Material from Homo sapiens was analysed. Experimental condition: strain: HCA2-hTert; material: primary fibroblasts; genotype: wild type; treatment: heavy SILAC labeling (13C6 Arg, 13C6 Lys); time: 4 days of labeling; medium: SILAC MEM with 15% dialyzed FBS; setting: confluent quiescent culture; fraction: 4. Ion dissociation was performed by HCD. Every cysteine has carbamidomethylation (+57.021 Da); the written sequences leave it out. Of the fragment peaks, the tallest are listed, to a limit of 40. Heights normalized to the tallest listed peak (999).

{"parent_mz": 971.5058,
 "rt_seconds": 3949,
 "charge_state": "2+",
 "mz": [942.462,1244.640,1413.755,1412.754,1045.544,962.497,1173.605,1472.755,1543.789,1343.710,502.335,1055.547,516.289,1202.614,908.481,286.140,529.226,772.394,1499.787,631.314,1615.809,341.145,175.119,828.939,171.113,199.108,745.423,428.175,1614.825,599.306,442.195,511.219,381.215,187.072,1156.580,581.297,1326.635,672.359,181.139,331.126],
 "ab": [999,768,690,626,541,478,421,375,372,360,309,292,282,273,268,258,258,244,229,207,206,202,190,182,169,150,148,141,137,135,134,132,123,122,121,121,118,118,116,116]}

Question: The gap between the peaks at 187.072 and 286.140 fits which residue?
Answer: The match is valine (V): gap 99.068, residue mass 99.068.

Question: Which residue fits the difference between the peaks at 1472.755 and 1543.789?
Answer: Peak-to-peak difference 71.034; matches alanine (A), residue mass 71.037.

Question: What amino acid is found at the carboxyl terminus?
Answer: Residue: arginine (R).

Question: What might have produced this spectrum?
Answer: EGVLAEVAQHYQDTLIR
Chance of being right: 99%
Alternative assignments: n/a

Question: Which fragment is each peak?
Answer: int(VA) 171.113, y1 175.119, b2 187.072, b3 286.140, b4-H2O 381.215, y4 502.335, b6-H2O 581.297, b6 599.306, y11^2+ 672.359, y6 745.423, y13^2+ 772.394, y14^2+ 828.939, y7 908.481, p-H2O^2+ 962.497, y8 1045.544, y9-NH3 1156.580, y9 1173.605, y10 1244.640, y11 1343.710, y12 1472.755, y13 1543.789

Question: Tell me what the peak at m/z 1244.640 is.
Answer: The peak at m/z 1244.640 is assigned to y10, which represents the last 10 residues (AQHYQDTLIR), charge 1+.

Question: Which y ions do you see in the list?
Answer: y1, y4, y6, y7, y8, y9, y10, y11, y12, y13 and y14.

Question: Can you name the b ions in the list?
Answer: b2, b3 and b6.